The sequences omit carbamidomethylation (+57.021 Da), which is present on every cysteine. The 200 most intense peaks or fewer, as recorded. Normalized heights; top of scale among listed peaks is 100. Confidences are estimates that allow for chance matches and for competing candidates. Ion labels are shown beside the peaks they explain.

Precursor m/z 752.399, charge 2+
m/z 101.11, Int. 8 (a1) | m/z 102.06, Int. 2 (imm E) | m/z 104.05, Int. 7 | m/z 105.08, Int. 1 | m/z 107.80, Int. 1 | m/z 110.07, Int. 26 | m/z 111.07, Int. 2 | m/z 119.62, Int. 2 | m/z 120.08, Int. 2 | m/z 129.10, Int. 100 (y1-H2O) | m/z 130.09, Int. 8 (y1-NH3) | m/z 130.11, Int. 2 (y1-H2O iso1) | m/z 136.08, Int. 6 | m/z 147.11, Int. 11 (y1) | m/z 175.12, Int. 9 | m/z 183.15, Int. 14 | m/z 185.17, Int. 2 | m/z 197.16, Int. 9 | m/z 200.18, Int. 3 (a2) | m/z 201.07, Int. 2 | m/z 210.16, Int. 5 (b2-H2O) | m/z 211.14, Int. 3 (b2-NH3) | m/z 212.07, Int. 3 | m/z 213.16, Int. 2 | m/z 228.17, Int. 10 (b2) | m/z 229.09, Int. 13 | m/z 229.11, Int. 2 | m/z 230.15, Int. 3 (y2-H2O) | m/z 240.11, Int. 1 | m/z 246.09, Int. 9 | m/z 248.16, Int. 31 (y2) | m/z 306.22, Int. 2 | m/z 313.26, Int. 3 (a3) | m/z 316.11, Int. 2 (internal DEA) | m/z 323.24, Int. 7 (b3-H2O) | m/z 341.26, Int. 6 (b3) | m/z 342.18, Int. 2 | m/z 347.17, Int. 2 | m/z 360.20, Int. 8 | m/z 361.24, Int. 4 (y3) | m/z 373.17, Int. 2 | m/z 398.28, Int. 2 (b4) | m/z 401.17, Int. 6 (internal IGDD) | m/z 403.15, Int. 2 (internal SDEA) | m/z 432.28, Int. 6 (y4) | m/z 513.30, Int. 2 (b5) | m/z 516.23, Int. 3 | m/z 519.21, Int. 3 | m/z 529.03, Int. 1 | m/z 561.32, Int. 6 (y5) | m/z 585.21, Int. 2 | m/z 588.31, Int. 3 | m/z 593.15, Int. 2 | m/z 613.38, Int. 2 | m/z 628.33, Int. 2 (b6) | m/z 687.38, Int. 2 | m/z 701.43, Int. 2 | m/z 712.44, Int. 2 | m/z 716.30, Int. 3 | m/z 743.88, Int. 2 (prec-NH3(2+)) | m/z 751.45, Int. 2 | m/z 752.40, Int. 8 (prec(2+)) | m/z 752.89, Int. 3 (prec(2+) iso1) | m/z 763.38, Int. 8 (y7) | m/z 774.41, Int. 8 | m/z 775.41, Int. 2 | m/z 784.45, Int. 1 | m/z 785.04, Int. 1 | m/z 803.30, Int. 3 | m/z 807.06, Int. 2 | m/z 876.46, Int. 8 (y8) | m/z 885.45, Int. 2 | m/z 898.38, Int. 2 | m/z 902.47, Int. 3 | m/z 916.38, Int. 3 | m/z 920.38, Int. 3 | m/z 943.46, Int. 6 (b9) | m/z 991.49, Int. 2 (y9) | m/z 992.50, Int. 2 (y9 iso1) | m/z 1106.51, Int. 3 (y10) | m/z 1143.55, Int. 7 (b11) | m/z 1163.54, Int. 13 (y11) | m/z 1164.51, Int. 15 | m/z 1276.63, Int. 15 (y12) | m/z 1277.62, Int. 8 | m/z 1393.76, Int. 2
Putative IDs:
#1 KVIGDDLSDEAITK, 0.99
Calculated mass: 1502.7828 Da; Backbone bonds with an ion: 11 of 13; Protein's organism: Neurospora crassa

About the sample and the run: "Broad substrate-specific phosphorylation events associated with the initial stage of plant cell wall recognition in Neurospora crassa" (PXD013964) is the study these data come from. The sample was sourced from Neurospora crassa. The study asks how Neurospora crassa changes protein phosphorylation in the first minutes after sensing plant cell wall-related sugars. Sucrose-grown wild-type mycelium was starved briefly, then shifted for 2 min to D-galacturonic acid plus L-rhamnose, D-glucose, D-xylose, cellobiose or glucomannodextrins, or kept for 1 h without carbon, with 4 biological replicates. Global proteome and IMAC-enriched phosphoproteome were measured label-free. Recorded for this sample: strain: FGSC 2489; genotype: wild type; medium: Vogel's salts, pre-grown on 2% sucrose; treatment: cellobiose; dose: 0.5%; time: 2 minute. Protease for the digest: trypsin. Which instrument? Q Exactive.